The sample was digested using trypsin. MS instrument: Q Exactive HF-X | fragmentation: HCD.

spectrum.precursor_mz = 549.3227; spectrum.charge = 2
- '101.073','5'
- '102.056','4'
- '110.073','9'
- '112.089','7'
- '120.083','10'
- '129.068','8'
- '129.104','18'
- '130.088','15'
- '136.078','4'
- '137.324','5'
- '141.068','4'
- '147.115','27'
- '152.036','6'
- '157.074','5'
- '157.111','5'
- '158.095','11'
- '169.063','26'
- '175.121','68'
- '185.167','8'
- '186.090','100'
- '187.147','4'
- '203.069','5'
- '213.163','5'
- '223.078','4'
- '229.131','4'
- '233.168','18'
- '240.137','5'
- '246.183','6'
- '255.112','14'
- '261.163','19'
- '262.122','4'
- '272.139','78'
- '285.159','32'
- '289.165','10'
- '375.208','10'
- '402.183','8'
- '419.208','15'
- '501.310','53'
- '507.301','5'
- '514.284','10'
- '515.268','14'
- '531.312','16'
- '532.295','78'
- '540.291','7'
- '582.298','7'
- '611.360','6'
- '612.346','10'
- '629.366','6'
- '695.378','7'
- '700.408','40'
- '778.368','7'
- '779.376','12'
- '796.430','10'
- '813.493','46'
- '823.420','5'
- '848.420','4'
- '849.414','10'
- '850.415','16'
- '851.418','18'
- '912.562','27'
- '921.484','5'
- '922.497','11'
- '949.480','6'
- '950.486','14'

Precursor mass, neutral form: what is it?
Neutral mass = 2 × (m/z − 1.00728) = 1096.631 Da.

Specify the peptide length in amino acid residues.
11 residues long.

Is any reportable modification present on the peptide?
No reportable modification.

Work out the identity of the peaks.
147.115 -> y1+ +K, 501.310 -> y5+, 629.366 -> y6+ +Q, 700.408 -> y7+ +A, 813.493 -> y8+ +L, 912.562 -> y9+ +V, 186.090 -> b2+ +GQ, 285.159 -> b3+ +V, 129.104 -> y1-H2O+, 130.088 -> y1-NH3+, 611.360 -> y6-H2O+, 612.346 -> y6-NH3+, 169.063 -> b2-NH3+, 158.095 -> a2+, 101.073 -> immonium Q

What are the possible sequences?
GQVLAQPGSIK (90%)

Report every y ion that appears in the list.
y1, y5, y6, y7, y8 and y9.

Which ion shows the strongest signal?
Ion b2+ is the peak at m/z 186.090: the first 2 residues (GQ), charge 1+.

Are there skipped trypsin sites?
No site was missed.

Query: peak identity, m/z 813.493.
m/z 813.493, ion y8+, the last 8 residues (LAQPGSIK), charge 1+.